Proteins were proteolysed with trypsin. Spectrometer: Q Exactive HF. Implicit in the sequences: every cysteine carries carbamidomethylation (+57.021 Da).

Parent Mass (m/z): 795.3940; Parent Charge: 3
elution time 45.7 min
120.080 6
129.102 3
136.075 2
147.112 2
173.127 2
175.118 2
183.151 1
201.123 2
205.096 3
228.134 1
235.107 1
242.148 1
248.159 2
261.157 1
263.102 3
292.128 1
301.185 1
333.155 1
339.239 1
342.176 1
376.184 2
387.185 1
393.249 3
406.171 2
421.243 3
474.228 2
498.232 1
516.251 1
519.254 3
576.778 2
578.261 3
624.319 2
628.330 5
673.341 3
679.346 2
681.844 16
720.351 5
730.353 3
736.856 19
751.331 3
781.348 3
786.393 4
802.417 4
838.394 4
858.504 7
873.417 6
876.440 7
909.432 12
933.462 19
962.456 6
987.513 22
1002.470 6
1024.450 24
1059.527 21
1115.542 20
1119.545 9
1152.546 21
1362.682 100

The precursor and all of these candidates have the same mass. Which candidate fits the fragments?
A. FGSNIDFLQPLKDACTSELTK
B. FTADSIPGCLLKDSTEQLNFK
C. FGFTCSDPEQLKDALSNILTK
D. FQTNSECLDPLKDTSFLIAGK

Which one? A, FGSNIDFLQPLKDACTSELTK.

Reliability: high
Identified fragments: Imm-F (120.080), y1-H2O (129.102), y1 (147.112), b2 (205.096), int. NI (228.134), int. DF-CO (235.107), int. LQ (242.148), y2 (248.159), int. FL (261.157), int. DF (263.102), b3 (292.128), int. PLK (339.239), int. IDF (376.184), b4 (406.171), b5 (519.254), y10^2+ (576.778), y11-H2O^2+ (624.319), y12-NH3^2+ (673.341), y12^2+ (681.844), b7 (781.348), y14^2+ (802.417), y7 (838.394), y8 (909.432), y16^2+ (933.462), y9 (1024.450), b10 (1119.545), y10 (1152.546), y12 (1362.682)